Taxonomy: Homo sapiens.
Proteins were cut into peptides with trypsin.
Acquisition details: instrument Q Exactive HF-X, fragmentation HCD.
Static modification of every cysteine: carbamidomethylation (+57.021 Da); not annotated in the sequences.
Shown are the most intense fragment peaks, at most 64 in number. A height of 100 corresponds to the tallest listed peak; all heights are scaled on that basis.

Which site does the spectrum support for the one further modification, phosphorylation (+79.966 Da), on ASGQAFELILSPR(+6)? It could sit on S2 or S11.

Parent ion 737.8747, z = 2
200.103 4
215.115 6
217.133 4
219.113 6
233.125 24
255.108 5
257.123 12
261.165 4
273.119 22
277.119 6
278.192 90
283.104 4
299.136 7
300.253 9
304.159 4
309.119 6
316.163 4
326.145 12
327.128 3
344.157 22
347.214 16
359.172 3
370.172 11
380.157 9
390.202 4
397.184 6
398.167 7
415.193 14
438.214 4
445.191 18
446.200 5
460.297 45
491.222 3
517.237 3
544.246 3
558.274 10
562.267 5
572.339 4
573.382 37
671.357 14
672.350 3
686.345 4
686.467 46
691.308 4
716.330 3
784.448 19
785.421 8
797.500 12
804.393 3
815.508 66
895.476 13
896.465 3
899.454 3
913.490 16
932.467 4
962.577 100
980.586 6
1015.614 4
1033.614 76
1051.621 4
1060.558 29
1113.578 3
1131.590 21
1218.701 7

Ion evidence (b(4) at 344.157, y(8) at 1060.558 and y(9) at 1131.590) fits S11, not S2. ASGQAFELILS(ph)PR(+6), modified at S11.

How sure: confident
Matched peaks: 200.103 int QA; 219.113 int AF; 255.108 int SGQ-H2O; 257.123 int GQA; 261.165 y(2)-NH3; 273.119 int SGQ; 277.119 int FE; 278.192 y(2); 316.163 a(4); 326.145 b(4)-H2O; 327.128 b(4)-NH3; 344.157 b(4); 347.214 y(3)-H3PO4; 390.202 int FEL; 397.184 b(5)-H2O; 398.167 b(5)-NH3; 415.193 b(5); 445.191 y(3); 460.297 y(4)-H3PO4; 544.246 b(6)-H2O; 558.274 y(4); 562.267 b(6); 573.382 y(5)-H3PO4; 671.357 y(5); 686.467 y(6)-H3PO4; 691.308 b(7); 784.448 y(6); 804.393 b(8); 815.508 y(7)-H3PO4; 895.476 y(7)-H2O; 896.465 y(7)-NH3; 899.454 b(9)-H2O; 913.490 y(7); 962.577 y(8)-H3PO4; 1033.614 y(9)-H3PO4; 1060.558 y(8); 1113.578 y(9)-H2O; 1131.590 y(9); 1218.701 y(11)-H3PO4